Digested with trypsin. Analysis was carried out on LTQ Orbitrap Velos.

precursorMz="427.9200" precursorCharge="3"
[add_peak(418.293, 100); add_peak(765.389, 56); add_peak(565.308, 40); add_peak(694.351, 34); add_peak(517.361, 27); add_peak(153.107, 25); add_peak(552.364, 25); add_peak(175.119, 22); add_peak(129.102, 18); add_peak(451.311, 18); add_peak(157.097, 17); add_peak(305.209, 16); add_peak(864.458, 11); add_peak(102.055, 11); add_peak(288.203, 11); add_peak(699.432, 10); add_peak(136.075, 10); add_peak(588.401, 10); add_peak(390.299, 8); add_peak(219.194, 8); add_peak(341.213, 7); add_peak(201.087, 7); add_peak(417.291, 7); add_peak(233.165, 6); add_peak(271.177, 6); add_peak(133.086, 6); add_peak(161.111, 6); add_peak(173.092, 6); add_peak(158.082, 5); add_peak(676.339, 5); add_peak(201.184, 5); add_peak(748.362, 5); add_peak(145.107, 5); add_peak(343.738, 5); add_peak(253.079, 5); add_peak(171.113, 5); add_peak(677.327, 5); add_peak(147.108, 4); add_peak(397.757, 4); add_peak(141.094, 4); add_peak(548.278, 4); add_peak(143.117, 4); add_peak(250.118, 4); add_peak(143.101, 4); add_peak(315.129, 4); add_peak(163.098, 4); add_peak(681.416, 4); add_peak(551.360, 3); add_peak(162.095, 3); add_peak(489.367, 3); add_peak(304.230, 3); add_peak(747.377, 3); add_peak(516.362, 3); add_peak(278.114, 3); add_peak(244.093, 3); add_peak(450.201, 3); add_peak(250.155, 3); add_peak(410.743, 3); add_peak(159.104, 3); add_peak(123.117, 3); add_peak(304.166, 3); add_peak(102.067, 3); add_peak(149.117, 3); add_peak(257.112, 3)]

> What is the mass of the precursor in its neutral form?
M = (m/z − 1.00728) × 3 = 1280.738 Da.

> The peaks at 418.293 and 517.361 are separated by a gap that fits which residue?
The interval measures 99.068 and matches valine (V), residue mass 99.068.

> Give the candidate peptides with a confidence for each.
1) [iTRAQ8plex]-LVAENYLR, near certain, 99%

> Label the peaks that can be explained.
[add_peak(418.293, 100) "b1"; add_peak(765.389, 56) "y6"; add_peak(565.308, 40) "y4"; add_peak(694.351, 34) "y5"; add_peak(517.361, 27) "b2"; add_peak(153.107, 25) "none"; add_peak(552.364, 25) "none"; add_peak(175.119, 22) "y1"; add_peak(129.102, 18) "none"; add_peak(451.311, 18) "none"; add_peak(157.097, 17) "none"; add_peak(305.209, 16) "none"; add_peak(864.458, 11) "y7"; add_peak(102.055, 11) "imm. E"; add_peak(288.203, 11) "y2"; add_peak(699.432, 10) "b4-H2O"; add_peak(136.075, 10) "imm. Y"; add_peak(588.401, 10) "b3"; add_peak(390.299, 8) "a1"; add_peak(219.194, 8) "none"; add_peak(341.213, 7) "none"; add_peak(201.087, 7) "int. AE"; add_peak(417.291, 7) "none"; add_peak(233.165, 6) "none"; add_peak(271.177, 6) "y2-NH3"; add_peak(133.086, 6) "none"; add_peak(161.111, 6) "none"; add_peak(173.092, 6) "int. AE-CO"; add_peak(158.082, 5) "none"; add_peak(676.339, 5) "y5-H2O"; add_peak(201.184, 5) "none"; add_peak(748.362, 5) "y6-NH3"; add_peak(145.107, 5) "none"; add_peak(343.738, 5) "none"; add_peak(253.079, 5) "none"; add_peak(171.113, 5) "int. VA"; add_peak(677.327, 5) "y5-NH3"; add_peak(147.108, 4) "none"; add_peak(397.757, 4) "none"; add_peak(141.094, 4) "none"; add_peak(548.278, 4) "y4-NH3"; add_peak(143.117, 4) "int. VA-CO"; add_peak(250.118, 4) "int. NY-CO"; add_peak(143.101, 4) "none"; add_peak(315.129, 4) "int. AEN"; add_peak(163.098, 4) "none"; add_peak(681.416, 4) "none"; add_peak(551.360, 3) "none"; add_peak(162.095, 3) "none"; add_peak(489.367, 3) "a2"; add_peak(304.230, 3) "none"; add_peak(747.377, 3) "y6-H2O"; add_peak(516.362, 3) "none"; add_peak(278.114, 3) "int. NY"; add_peak(244.093, 3) "int. EN"; add_peak(450.201, 3) "none"; add_peak(250.155, 3) "none"; add_peak(410.743, 3) "none"; add_peak(159.104, 3) "none"; add_peak(123.117, 3) "none"; add_peak(304.166, 3) "none"; add_peak(102.067, 3) "none"; add_peak(149.117, 3) "none"; add_peak(257.112, 3) "none"]

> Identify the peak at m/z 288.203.
The signal at m/z 288.203 corresponds to y2, namely the last 2 residues (LR), charge 1+.

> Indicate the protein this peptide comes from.
NAD(P)-binding domain-containing protein (PHATRDRAFT_10747, B7FUD8), residues 162 to 169.